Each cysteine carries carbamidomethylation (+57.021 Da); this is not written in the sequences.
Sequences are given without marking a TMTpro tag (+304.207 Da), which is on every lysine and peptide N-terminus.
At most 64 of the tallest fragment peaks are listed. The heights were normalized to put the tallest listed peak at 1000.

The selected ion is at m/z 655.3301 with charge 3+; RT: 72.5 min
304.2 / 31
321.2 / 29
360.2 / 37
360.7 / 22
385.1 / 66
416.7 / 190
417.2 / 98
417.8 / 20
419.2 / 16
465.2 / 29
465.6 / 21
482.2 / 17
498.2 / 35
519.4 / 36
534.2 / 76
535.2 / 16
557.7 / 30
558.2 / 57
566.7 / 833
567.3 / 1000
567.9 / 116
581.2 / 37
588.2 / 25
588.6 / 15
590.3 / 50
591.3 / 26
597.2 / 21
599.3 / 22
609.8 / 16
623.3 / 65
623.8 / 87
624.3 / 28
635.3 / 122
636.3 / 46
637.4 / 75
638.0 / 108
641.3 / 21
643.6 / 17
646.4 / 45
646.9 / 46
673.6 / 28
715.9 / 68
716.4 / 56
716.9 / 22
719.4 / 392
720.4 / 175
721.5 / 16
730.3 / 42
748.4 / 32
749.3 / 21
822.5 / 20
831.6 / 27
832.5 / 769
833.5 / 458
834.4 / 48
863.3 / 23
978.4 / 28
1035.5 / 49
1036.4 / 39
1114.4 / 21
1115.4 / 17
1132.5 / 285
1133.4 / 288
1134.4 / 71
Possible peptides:
1. TLAELPGDDLTDDER	99%
Calculated mass: 1962.9707 Da
Precursor mass error: -1.1 ppm
Cleavages seen: 12 of 14
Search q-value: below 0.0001
Source protein: Siderophore biosynthesis non-ribosomal peptide synthetase modules, Bacillibactin synthetase component F (KY5_0303c, A0A291Q0R2)
Observed mass: 1962.968 Da
Order taken from the database: T1-L2, E14-R15
Ions assigned: 304.2 is y2+; 416.7 is b5++; 419.2 is y3+; 519.4 is b2+; 534.2 is y4+; 535.2 is y4+ isotope; 566.7 is y10++; 590.3 is b3+; 623.3 is y11++; 635.3 is y5+; 636.3 is y5+ isotope; 715.9 is b11++; 719.4 is b4+; 720.4 is b4+ isotope; 730.3 is y6-H2O+; 748.4 is y6+; 832.5 is b5+; 833.5 is b5+ isotope; 863.3 is y7+; 978.4 is y8+; 1035.5 is y9+; 1036.4 is y9+ isotope; 1132.5 is y10+

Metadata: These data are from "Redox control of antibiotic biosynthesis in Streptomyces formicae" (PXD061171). The sample originates from Streptomyces formicae. Recorded for this sample: material: whole-cell biomass; medium: SFM agar; time: 5 days growth. The digest was prepared with trypsin. Spectra were recorded on Orbitrap Eclipse using CID fragmentation. Fragment tolerance: 0.5 m/z.